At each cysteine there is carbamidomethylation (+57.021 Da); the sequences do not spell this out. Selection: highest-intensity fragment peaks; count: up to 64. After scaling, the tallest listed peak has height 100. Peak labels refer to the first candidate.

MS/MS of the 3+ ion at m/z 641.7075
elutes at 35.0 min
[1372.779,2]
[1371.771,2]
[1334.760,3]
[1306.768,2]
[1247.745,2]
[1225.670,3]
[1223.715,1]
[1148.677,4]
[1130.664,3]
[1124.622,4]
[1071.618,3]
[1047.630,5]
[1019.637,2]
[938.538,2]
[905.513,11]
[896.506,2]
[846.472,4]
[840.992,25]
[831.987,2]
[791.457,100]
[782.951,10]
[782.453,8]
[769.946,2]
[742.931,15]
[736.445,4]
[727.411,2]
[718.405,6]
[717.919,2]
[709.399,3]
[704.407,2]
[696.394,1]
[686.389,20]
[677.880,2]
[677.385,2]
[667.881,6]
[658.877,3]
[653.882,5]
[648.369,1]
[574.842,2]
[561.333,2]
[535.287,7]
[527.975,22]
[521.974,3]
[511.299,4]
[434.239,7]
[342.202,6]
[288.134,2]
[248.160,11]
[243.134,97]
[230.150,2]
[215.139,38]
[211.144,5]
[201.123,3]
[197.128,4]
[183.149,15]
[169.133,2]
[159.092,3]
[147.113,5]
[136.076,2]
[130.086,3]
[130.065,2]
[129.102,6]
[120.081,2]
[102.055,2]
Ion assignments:
147.113 y1 +K
248.160 y2 +T
434.239 y3 +W
535.287 y4 +T
648.369 y5 +I
846.472 y7 +PT
1071.618 y9 +PK
1371.771 y12 +SGR
686.389 y12^2
742.931 y13^2 +I
791.457 y14^2 +P
527.975 y14^3
840.992 y15^2 +V
905.513 y16^2 +E
243.134 b2 +IE
342.202 b3 +V
696.394 b7
129.102 y1-H2O
130.086 y1-NH3
230.150 y2-H2O
677.385 y12-H2O^2
677.880 y12-NH3^2
782.453 y14-H2O^2
782.951 y14-NH3^2
831.987 y15-H2O^2
896.506 y16-H2O^2
215.139 a2
169.133 int(VP-CO)
183.149 int(PI-CO)
197.128 int(VP)
201.123 int(IS)
211.144 int(PI)
288.134 int(TW)
511.299 int(PISGR)
102.055 immonium E
159.092 immonium W
1372.779 y12 M+1
Putative IDs:
1. IEVPISGRPKPTITWTK	99%
PTMs: none; Theoretical neutral mass: 1922.0989 Da; Precursor mass error: +0.9 ppm; Matched intensity: 85%; Bonds covered: 13 of 16; Taxon: Homo sapiens

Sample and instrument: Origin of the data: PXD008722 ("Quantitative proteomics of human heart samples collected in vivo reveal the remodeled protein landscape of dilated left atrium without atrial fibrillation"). Biological source: Homo sapiens. Peptides were produced with trypsin as the protease. Mass spectrometer Q Exactive, fragmentation HCD.